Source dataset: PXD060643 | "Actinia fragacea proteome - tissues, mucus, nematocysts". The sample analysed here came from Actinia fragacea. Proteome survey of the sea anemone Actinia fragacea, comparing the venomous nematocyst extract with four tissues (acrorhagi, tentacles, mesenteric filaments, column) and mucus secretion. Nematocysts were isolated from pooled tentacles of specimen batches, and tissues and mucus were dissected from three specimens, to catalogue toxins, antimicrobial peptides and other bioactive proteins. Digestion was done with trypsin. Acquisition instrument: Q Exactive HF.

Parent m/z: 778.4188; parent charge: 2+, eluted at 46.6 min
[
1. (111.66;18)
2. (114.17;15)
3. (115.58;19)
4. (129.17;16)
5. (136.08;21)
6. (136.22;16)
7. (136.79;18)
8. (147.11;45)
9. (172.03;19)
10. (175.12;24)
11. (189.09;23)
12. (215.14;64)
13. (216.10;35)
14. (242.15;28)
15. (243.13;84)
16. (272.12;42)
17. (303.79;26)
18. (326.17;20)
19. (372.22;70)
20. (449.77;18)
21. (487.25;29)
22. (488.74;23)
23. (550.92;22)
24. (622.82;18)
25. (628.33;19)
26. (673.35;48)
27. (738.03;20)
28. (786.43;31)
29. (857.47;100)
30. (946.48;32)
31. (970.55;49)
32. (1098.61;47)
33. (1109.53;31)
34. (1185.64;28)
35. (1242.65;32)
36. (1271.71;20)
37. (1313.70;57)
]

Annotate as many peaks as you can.
147.11: y1 +K | 372.22: y4 +GPA | 487.25: y5 +D | 673.35: y7 +SV | 786.43: y8 +L | 857.47: y9 +A | 970.55: y10 +L | 1098.61: y12 +GA | 1185.64: y13 +S | 1242.65: y14 +G | 1313.70: y15 +A | 243.13: b2 +LE | 215.14: a2 | 216.10: int. AGS | 242.15: int. GAL | 272.12: int. VDG

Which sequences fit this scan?
* LEAGSGALALSVDGPAK (prob. 99%)

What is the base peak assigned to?
m/z 857.47, ion y9, the last 9 residues (ALSVDGPAK), charge 1+.

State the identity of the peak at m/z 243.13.
m/z 243.13: b2, the first 2 residues (LE), charge 1+.